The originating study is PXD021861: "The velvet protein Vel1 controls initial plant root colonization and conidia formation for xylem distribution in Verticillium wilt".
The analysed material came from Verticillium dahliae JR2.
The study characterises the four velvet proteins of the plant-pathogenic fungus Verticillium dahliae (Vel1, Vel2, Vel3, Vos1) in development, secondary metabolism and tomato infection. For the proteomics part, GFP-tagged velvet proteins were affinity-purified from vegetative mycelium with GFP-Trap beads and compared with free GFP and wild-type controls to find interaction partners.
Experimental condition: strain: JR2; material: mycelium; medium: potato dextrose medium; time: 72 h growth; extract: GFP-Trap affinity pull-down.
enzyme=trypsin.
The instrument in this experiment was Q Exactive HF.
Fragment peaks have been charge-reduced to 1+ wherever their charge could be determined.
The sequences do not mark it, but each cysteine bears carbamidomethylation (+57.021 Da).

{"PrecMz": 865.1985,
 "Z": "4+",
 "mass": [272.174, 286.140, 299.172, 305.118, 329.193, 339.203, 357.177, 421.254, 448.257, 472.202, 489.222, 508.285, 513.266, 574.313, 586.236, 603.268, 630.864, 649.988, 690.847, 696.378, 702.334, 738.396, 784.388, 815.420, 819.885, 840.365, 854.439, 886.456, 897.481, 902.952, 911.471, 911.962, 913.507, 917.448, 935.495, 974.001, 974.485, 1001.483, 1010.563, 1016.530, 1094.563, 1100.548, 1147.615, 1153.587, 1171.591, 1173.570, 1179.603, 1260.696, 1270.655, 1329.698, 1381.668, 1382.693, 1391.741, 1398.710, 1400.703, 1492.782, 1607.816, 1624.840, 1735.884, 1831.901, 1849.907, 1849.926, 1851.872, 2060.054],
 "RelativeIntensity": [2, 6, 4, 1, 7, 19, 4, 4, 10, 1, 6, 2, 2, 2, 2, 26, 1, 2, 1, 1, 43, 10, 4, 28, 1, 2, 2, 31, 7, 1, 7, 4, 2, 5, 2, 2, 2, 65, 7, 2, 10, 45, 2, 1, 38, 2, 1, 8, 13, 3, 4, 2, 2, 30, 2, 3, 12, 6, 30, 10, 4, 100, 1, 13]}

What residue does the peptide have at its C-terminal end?
R = arginine.

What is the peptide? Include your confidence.
IVAHSFEIIHLMTDQNPIQVAVDAIVNCGPR, probability 0.99

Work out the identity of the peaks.
* 272.174 = y2
* 286.140 = internal-AVD
* 299.172 = internal-QVA
* 329.193 = y3
* 339.203 = internal-PIQ
* 357.177 = internal-AVDA
* 421.254 = b4
* 472.202 = y4-NH3
* 489.222 = y4
* 508.285 = b5
* 574.313 = b10++
* 586.236 = y5-NH3
* 603.268 = y5
* 630.864 = b11++
* 690.847 = y13-H2O++
* 696.378 = b12++
* 702.334 = y6
* 784.388 = b7
* 815.420 = y7
* 854.439 = y23+++
* 886.456 = y8
* 897.481 = b8
* 974.001 = b17++
* 974.485 = y18-H2O++
* 1001.483 = y9
* 1010.563 = b9
* 1094.563 = b19++
* 1100.548 = y10
* 1147.615 = b10
* 1153.587 = y11-H2O
* 1171.591 = y11
* 1179.603 = b21++
* 1260.696 = b11
* 1270.655 = y12
* 1381.668 = y13-NH3
* 1391.741 = b12
* 1398.710 = y13
* 1492.782 = b13
* 1607.816 = b14
* 1735.884 = b15
* 1831.901 = b16-H2O
* 1849.926 = b16
* 2060.054 = b18

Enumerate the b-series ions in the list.
b4, b5, b7, b8, b9, b10, b11, b12, b13, b14, b15, b16, b17, b18, b19 and b21.

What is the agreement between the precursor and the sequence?
Theoretical m/z 865.1984; mass error +0.1 ppm.

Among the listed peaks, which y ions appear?
y2, y3, y4, y5, y6, y7, y8, y9, y10, y11, y12, y13 and y23.